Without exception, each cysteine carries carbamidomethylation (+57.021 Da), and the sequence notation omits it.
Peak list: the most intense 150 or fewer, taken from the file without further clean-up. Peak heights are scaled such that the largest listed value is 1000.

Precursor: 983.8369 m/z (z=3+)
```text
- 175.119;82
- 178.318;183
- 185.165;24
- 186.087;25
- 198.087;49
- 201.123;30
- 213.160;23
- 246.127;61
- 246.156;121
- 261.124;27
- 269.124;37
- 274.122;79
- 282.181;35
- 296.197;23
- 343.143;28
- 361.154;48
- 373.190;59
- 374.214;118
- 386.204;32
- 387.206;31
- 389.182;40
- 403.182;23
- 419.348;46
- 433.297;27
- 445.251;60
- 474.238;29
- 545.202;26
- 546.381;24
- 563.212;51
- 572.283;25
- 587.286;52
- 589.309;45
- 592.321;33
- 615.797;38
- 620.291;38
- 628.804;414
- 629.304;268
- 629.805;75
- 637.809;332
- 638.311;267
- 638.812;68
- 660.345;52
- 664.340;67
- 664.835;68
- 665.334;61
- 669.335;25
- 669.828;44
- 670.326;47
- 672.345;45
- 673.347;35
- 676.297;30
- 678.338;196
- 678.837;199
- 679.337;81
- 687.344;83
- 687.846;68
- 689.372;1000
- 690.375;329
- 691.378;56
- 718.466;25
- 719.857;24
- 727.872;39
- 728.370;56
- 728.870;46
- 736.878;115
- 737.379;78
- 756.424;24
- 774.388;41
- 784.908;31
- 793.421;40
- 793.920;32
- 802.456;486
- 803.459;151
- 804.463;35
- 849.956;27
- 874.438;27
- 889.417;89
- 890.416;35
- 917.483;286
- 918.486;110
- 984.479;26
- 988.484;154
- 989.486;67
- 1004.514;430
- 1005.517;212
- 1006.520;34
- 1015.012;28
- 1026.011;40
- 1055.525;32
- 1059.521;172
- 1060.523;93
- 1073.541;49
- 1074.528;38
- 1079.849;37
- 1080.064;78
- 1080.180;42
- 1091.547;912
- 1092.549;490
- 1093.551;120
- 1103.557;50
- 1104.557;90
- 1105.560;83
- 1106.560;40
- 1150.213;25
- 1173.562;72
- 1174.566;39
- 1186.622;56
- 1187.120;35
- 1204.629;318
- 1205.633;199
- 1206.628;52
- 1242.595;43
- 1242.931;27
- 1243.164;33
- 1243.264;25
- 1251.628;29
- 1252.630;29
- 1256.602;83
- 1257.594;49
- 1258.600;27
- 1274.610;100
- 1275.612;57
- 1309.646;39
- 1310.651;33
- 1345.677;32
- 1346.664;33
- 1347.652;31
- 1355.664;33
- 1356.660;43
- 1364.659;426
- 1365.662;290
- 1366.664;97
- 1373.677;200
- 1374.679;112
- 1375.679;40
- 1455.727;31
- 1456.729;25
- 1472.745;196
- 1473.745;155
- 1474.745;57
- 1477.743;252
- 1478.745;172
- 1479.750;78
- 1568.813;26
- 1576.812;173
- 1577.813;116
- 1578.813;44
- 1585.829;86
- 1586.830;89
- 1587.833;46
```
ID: KFNAQANDVANTVVLCISSDLPFAQAR 0.99
Modifications: only the fixed ones
Monoisotopic mass: 2948.4814 Da
Error: +2.5 ppm
Backbone bonds with an ion: 22 of 26
Observed mass: 2948.489 Da
Ion assignments:
m/z 689.37: y(6)
m/z 1091.55: y(10)
m/z 1092.55: y(10) iso1
m/z 802.46: y(7)
m/z 1004.51: y(9)
m/z 1364.66: y(12)
m/z 628.80: b(12)-H2O 2+
m/z 637.81: b(12) 2+
m/z 690.38: y(6) iso1
m/z 1204.63: y(11)
m/z 1365.66: y(12) iso1
m/z 917.48: y(8)
m/z 629.30: b(12)-H2O 2+ iso1
m/z 638.31: b(12) 2+ iso1
m/z 1477.74: y(13)
m/z 1005.52: y(9) iso1
m/z 1373.68: b(13)
m/z 1205.63: y(11) iso1
m/z 678.84: b(13)-H2O 2+ iso1
m/z 678.34: b(13)-H2O 2+
m/z 1472.75: b(14)
m/z 1576.81: y(14)
m/z 1478.75: y(13) iso1
m/z 1059.52: b(10)
m/z 1473.75: b(14) iso1
m/z 988.48: b(9)
m/z 803.46: y(7) iso1
m/z 246.16: y(2)
m/z 1093.55: y(10) iso2
m/z 374.21: y(3)
m/z 1577.81: y(14) iso1
m/z 736.88: b(14) 2+
m/z 1374.68: b(13) iso1
m/z 918.49: y(8) iso1
m/z 1274.61: b(12)
m/z 1366.66: y(12) iso2
m/z 1060.52: b(10) iso1
m/z 889.42: b(8)
m/z 1586.83: b(15) iso1
m/z 1585.83: b(15)
m/z 687.34: b(13) 2+
m/z 1256.60: b(12)-H2O
m/z 175.12: y(1)
m/z 679.34: b(13)-H2O 2+ iso2
m/z 274.12: internal LC
m/z 737.38: b(14) 2+ iso1
m/z 1479.75: y(13) iso2
m/z 629.81: b(12)-H2O 2+ iso2
m/z 1173.56: b(11)
m/z 687.85: b(13) 2+ iso1
m/z 638.81: b(12) 2+ iso2
m/z 989.49: b(9) iso1
m/z 246.13: internal LC-CO
m/z 445.25: y(4)
m/z 373.19: b(3)-NH3
m/z 1275.61: b(12) iso1
m/z 1474.75: b(14) iso2
m/z 1186.62: y(11)-H2O
m/z 691.38: y(6) iso2
m/z 728.37: b(14)-NH3 2+
m/z 1206.63: y(11) iso2
m/z 587.29: b(11) 2+
m/z 660.35: b(6)
m/z 1257.59: b(12)-H2O iso1
m/z 1073.54: y(10)-H2O
m/z 361.15: internal CIS
m/z 1587.83: b(15) iso2
m/z 728.87: b(14)-NH3 2+ iso1
m/z 589.31: b(5)
m/z 672.35: y(6)-NH3
m/z 1578.81: y(14) iso2
m/z 1356.66: b(13)-NH3
m/z 774.39: b(7)
m/z 1375.68: b(13) iso2
m/z 793.42: b(15) 2+
m/z 727.87: b(14)-H2O 2+
m/z 1174.57: b(11) iso1
m/z 1074.53: b(20) 2+
m/z 890.42: b(8) iso1
m/z 804.46: y(7) iso2
m/z 673.35: y(6)-NH3 iso1
m/z 1006.52: y(9) iso2
m/z 1355.66: b(13)-H2O
m/z 592.32: y(5)
m/z 386.20: internal VANT
m/z 793.92: b(15) 2+ iso1
m/z 1345.68: a(13)
m/z 387.21: internal LCI
m/z 784.91: b(15)-NH3 2+
m/z 1455.73: b(14)-NH3
m/z 201.12: internal TV
m/z 474.24: internal LCIS
m/z 343.14: internal CIS-H2O
m/z 1258.60: b(12)-H2O iso2
m/z 1568.81: b(15)-NH3
m/z 572.28: b(5)-NH3
m/z 1456.73: b(14)-NH3 iso1
m/z 186.09: internal NA
m/z 185.17: internal VL-CO
m/z 403.18: internal ISSD
m/z 213.16: internal VL

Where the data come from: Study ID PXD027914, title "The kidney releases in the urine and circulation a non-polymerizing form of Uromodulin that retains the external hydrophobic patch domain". Digestion of the proteins employed trypsin. Acquired with HCD fragmentation.